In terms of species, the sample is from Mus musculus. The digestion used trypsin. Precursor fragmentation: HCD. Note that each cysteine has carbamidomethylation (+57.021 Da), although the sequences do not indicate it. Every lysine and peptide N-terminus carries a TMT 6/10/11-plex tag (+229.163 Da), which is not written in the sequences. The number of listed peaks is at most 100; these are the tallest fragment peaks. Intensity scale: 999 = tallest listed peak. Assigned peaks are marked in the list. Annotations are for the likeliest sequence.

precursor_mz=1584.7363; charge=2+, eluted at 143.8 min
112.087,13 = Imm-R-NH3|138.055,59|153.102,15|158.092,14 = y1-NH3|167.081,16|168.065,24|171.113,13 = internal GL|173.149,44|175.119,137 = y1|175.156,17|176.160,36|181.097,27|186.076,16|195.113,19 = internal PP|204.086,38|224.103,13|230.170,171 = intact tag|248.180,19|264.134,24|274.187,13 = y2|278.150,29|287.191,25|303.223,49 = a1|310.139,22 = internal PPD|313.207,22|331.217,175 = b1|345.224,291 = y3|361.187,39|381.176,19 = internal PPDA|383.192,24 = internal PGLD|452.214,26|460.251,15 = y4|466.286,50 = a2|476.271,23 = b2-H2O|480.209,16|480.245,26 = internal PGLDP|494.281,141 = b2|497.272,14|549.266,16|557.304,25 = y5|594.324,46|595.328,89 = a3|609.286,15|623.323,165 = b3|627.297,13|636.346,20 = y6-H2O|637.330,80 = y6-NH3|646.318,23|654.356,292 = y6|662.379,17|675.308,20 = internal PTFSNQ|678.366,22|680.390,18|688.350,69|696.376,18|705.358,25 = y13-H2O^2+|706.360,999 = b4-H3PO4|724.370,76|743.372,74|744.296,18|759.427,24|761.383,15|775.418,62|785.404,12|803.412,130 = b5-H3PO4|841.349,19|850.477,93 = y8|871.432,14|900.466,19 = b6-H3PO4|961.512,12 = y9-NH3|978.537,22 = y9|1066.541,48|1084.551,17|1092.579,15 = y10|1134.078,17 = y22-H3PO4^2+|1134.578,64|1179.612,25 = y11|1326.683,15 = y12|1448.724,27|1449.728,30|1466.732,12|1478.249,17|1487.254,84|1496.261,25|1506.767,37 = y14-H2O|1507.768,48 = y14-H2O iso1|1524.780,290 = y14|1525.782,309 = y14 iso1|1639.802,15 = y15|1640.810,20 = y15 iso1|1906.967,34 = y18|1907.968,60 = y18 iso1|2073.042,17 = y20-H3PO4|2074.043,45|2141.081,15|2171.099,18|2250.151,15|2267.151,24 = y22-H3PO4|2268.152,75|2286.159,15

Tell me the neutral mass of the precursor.
3167.458 Da, which is the difference m/z − 1.00728 multiplied by 2.

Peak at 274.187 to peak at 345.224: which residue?
The distance between the peaks is 71.037, which fits the residue mass of alanine (A), 71.037.

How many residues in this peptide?
Peptide length = 26 residues.

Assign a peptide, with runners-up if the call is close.
TYET(+79.97)PPPS(+79.97)PGLDPTFSNQPVPPDAVR (99%)